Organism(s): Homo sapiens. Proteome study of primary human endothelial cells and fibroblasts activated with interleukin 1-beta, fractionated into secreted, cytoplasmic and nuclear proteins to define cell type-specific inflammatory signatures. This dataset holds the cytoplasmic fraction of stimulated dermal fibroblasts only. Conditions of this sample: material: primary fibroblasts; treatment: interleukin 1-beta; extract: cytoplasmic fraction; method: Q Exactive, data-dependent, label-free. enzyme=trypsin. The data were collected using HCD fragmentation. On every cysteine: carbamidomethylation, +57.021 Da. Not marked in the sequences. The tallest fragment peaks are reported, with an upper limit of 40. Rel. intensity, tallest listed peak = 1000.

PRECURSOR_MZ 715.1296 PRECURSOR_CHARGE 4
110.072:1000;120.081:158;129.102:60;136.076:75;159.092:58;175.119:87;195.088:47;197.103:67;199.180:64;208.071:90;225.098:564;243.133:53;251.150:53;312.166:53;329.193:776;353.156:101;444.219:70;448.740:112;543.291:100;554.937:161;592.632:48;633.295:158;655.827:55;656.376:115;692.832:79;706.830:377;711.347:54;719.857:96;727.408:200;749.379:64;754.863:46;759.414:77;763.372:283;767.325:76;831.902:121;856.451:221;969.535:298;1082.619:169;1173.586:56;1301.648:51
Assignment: SHQGLEDERVNFIHLILEALVDGPR
Reliability: firm, 99%
Next best: none in contention
Calculated monoisotopic mass: 2856.4882 Da | Share of listed intensity explained: 84% | Protein's organism: Homo sapiens
Interpreted peaks: [(110.072, "immonium H"), (120.081, "immonium F"), (175.119, "y1"), (197.103, "a2"), (225.098, "b2"), (243.133, "int. LE"), (251.150, "int. IH"), (312.166, "y3-NH3"), (329.193, "y3"), (353.156, "b3"), (444.219, "y4"), (543.291, "y5"), (554.937, "b14^3+"), (592.632, "b15^3+"), (633.295, "b11^2+"), (656.376, "y6"), (706.830, "b12^2+"), (727.408, "y7"), (754.863, "b13-NH3^2+"), (763.372, "b13^2+"), (767.325, "b7"), (831.902, "b14^2+"), (856.451, "y8"), (969.535, "y9"), (1082.619, "y10")]